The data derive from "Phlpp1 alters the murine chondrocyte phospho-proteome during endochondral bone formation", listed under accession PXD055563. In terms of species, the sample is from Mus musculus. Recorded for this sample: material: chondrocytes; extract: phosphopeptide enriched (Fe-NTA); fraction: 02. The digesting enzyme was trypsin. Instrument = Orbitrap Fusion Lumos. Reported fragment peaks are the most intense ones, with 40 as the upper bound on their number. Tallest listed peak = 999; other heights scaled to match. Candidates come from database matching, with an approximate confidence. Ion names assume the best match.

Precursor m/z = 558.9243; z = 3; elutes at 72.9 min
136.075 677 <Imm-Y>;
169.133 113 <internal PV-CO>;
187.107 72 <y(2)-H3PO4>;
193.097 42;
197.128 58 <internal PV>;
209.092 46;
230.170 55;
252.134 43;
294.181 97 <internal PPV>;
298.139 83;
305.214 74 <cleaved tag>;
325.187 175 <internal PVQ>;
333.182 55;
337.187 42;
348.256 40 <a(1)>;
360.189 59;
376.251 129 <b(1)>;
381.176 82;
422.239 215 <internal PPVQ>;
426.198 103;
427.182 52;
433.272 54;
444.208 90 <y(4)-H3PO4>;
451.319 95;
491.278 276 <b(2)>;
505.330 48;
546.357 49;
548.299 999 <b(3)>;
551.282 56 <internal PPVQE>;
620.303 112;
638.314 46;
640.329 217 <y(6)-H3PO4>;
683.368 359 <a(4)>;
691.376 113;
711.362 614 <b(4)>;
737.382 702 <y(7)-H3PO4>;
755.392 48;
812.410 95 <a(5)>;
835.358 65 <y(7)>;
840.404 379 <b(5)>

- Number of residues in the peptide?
  12 residues.

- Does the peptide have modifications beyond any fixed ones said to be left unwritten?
  Yes, it carries a TMTpro tag on the N-terminus and phosphorylation on S11.

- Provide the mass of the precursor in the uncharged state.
  It comes to 1673.751 Da, via (m/z − 1.00728) × 3.

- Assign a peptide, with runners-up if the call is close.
    [TMTpro]-ADGYEPPVQES[Phospho]V, 99%

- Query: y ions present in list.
  y7.

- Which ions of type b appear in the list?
  b1, b2, b3, b4 and b5.

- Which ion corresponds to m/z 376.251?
  m/z: 376.251 | Ion: b(1) | Description: the first residue (A), charge 1+